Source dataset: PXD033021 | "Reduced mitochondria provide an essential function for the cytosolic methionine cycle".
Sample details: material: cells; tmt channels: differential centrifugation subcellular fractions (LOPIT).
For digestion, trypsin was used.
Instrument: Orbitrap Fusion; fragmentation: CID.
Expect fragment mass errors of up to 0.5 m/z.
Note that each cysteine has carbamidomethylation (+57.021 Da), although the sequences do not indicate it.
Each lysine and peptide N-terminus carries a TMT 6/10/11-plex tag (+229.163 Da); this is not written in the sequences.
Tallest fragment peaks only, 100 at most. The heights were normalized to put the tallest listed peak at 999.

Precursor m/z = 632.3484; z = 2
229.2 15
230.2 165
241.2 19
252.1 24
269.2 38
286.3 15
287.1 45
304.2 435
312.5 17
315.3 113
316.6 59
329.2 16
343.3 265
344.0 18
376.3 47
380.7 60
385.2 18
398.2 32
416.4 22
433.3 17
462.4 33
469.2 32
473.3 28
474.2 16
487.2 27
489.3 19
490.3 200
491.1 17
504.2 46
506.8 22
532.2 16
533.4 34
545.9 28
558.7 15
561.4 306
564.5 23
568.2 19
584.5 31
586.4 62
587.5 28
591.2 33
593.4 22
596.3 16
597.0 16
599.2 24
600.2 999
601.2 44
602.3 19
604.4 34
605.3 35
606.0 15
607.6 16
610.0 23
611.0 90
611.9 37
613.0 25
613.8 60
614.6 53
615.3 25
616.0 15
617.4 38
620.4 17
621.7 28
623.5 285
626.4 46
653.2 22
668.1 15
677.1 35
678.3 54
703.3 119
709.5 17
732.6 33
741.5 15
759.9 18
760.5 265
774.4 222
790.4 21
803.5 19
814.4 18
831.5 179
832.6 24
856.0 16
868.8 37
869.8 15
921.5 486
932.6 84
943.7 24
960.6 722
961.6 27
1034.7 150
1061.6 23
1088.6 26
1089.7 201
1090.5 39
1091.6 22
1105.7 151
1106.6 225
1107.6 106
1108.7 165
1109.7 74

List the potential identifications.
LFAAQAEER (near certain, 99%)

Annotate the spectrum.
960.6: b7, 921.5: y8, 304.2: y2, 561.4: b3, 623.5: p-H2O^2+, 343.3: b1, 760.5: b5, 774.4: y7, 1089.7: b8, 490.3: b2, 831.5: b6, 703.3: y6, 315.3: a1, 932.6: a7, 504.2: y4, 287.1: y2-NH3, 1090.5: b8 M+1, 533.4: a3, 604.4: a4, 462.4: a2, 487.2: y4-NH3, 961.6: b7 M+1, 615.3: y5-NH3, 832.6: b6 M+1, 1061.6: a8, 491.1: b2 M+1

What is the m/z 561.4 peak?
m/z 561.4 = b3; the first 3 residues (LFA), charge 1+.

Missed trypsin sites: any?
There are none.

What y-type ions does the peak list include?
y2, y4, y6, y7 and y8.

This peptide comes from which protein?
Cilia- and flagella-associated protein 44 (PAPYR_294, A0ABQ8UVC0), residues 1953 to 1961.